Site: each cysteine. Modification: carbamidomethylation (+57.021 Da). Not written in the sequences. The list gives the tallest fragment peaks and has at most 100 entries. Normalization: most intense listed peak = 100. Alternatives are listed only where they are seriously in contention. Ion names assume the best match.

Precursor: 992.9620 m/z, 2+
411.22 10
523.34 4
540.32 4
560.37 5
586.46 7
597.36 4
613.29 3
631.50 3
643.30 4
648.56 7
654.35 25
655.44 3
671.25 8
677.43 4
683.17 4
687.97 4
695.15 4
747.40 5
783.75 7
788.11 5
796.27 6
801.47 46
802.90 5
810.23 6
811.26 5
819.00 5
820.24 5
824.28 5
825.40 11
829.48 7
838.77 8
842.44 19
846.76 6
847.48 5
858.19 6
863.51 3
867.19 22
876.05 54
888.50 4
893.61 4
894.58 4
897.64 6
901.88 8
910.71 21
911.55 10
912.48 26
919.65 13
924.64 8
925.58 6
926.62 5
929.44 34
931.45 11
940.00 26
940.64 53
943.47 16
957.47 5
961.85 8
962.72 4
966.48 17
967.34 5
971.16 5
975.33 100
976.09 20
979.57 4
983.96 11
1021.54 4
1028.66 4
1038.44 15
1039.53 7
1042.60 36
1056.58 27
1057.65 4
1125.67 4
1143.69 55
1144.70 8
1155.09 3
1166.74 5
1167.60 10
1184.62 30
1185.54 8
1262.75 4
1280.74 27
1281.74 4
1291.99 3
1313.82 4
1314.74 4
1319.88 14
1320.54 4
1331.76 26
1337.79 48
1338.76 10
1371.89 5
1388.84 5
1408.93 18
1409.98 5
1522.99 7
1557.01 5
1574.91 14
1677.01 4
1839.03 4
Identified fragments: 411.22: y3 +TYK | 540.32: y4 +E | 597.36: y5 +G | 654.35: y6 +G | 801.47: y7 +F | 929.44: y8 +Q | 1042.60: y9 +I | 1143.69: y10 +T | 1280.74: y11 +H | 1337.79: y12 +G | 1408.93: y13 +A | 819.00: y15^2 +NN | 847.48: y16^2 +G | 876.05: y17^2 +G | 919.65: y18^2 +S | 842.44: b9 | 943.47: b10 +T | 1056.58: b11 +I | 1184.62: b12 +Q | 1331.76: b13 +F | 1388.84: b14 +G | 1574.91: b16 +GE | 1839.03: b18 +TY | 523.34: y4-NH3 | 912.48: y8-NH3 | 1125.67: y10-H2O | 1262.75: y11-H2O | 867.19: y17-H2O^2 | 910.71: y18-H2O^2 | 560.37: b6-NH3 | 825.40: b9-NH3 | 1166.74: b12-H2O | 1167.60: b12-NH3 | 1313.82: b13-H2O | 1314.74: b13-NH3 | 677.43: a8 | 983.96: prec-H2O^2 | 655.44: y6 iso1 | 1057.65: b11 iso1 | 1144.70: y10 iso1 | 1185.54: b12 iso1 | 1281.74: y11 iso1 | 1338.76: y12 iso1 | 1409.98: y13 iso1
ID: FSGGNNAGHTIQFGGETYK, 99%
Monoisotopic mass: 1983.9075 Da
Error: +1.0 ppm
Share of listed intensity explained: 58%
Backbone bonds with an ion: 16 of 18
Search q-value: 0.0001
From protein: Adenylosuccinate synthetase (purA, P65884)
Location: 33-51
Precursor neutral mass: 1983.909 Da

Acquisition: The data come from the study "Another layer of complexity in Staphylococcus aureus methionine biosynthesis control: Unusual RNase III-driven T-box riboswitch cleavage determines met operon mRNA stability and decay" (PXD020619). Biological source: Staphylococcus aureus subsp. aureus str. Newman. Digestion: trypsin. Fragmentation method: CID. Expect fragment mass errors of up to 0.5 m/z.